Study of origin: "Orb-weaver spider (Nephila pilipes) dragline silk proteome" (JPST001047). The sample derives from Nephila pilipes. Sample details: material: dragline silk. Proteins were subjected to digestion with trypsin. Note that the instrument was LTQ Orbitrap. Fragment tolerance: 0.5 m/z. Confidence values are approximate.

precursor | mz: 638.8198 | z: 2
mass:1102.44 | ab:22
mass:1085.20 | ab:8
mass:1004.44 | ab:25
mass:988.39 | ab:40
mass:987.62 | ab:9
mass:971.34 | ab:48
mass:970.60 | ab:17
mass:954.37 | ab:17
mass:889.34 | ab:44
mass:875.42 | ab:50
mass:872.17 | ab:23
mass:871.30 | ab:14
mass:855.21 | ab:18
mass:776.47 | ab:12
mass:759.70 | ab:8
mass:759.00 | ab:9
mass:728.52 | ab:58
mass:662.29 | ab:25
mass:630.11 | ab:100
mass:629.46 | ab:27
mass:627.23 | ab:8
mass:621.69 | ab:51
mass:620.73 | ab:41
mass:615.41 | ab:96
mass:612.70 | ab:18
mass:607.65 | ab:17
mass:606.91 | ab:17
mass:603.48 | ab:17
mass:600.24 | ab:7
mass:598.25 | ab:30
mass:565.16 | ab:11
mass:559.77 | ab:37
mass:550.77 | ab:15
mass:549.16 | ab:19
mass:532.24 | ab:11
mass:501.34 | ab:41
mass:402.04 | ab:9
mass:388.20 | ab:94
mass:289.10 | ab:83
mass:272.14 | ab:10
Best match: ASNEM(ox)LNLVNR [99%]
Modifications: oxidation on M5
Formula: C51H89N17O19S
Calculated mass: 1275.6241 Da
Cleavages seen: 10 of 10
Stretches of unproven order: none
Assignments:
| m/z | ion |
|---|---|
| 289.10 | y2+ |
| 388.20 | y3+ |
| 501.34 | y4+ |
| 615.41 | y5+ |
| 728.52 | y6+ |
| 875.42 | y7+ |
| 1004.44 | y8+ |
| 559.77 | y9++ |
| 603.48 | y10++ |
| 402.04 | b4+ |
| 549.16 | b5+ |
| 662.29 | b6+ |
| 889.34 | b8+ |
| 988.39 | b9+ |
| 1102.44 | b10+ |
| 272.14 | y2-NH3+ |
| 598.25 | y5-NH3+ |
| 550.77 | y9-H2O++ |
| 871.30 | b8-H2O+ |
| 630.11 | precursor-H2O++ |